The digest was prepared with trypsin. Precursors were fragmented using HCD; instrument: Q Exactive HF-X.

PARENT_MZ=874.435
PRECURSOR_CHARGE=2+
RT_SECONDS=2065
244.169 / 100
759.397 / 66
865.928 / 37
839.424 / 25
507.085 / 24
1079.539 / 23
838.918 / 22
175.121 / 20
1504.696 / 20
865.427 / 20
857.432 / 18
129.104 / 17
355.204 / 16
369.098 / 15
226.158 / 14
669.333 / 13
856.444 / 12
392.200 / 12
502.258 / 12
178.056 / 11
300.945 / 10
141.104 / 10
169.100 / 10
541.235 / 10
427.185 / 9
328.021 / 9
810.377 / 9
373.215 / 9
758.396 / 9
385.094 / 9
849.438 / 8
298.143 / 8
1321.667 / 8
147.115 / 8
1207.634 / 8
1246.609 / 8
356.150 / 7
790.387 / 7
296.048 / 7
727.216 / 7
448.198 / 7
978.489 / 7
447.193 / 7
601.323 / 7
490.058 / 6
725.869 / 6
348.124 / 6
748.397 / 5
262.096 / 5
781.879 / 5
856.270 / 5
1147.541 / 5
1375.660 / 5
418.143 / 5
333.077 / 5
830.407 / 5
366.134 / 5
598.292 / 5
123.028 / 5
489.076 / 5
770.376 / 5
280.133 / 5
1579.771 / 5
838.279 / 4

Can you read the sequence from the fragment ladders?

Precursor (2+) at m/z 874.435: neutral mass 1746.855 Da.

y series from the C-terminal end, starting value H2O + H+ (19.018):
y1 147.115: +128.097 = K
y2 244.169: +97.054 = P
y3 373.215: +129.046 = E
y4 502.258: +129.043 = E
y5 601.323: +99.065 = V
y6 748.397: +147.074 = F
y7 849.438: +101.041 = T
y8 978.489: +129.051 = E
y9 1079.539: +101.050 = T
y10 1207.634: +128.095 = K
y11 1321.667: +114.033 = N
y13 1579.771: +258.104 = possibly E + E
Gap between the last y ion and the whole peptide (MH+): 168.09 = a gap that may be A + P (this step gives no order)

b series, read from the N-terminus, beginning at a proton (1.007):
b2 169.100: +168.093 = a gap that may be A + P (this step gives no order)
b3 298.143: +129.043 = E
b4 427.185: +129.042 = E
b5 541.235: +114.050 = N
b6 669.333: +128.098 = K
b7 770.376: +101.043 = T
b? 1147.541: +377.165 = an open gap
b? 1246.609: +99.068 = V
b? 1375.660: +129.051 = E
b? 1504.696: +129.036 = E
Going from the last b ion to the whole peptide (MH+ minus water): 225.16 = a gap that may be K + P (this step gives no order)

Putting the steps together: <gap 168.093>EENKTETFVEEPK. This is not a full sequence.

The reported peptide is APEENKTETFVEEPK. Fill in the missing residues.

- AP: calculated 168.090, observed 168.093
The whole peptide comes to 1746.831 Da, against 1746.855 measured.

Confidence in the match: 99%
What each peak is: 129.104 = y1-H2O | 141.104 = a2 | 147.115 = y1 | 169.100 = b2 | 226.158 = y2-H2O | 244.169 = y2 | 280.133 = b3-H2O | 298.143 = b3 | 355.204 = y3-H2O | 356.150 = int. PEE | 373.215 = y3 | 427.185 = b4 | 502.258 = y4 | 541.235 = b5 | 598.292 = int. PEENK | 601.323 = y5 | 669.333 = b6 | 725.869 = y12++ | 748.397 = y6 | 770.376 = b7 | 781.879 = y13-NH3++ | 790.387 = y13++ | 830.407 = y14-NH3++ | 838.918 = y14++ | 839.424 = y14++ isotope | 849.438 = y7 | 865.427 = precursor-H2O++ | 865.928 = precursor-NH3++ | 978.489 = y8 | 1079.539 = y9 | 1147.541 = b10 | 1207.634 = y10 | 1246.609 = b11 | 1321.667 = y11 | 1375.660 = b12 | 1504.696 = b13 | 1579.771 = y13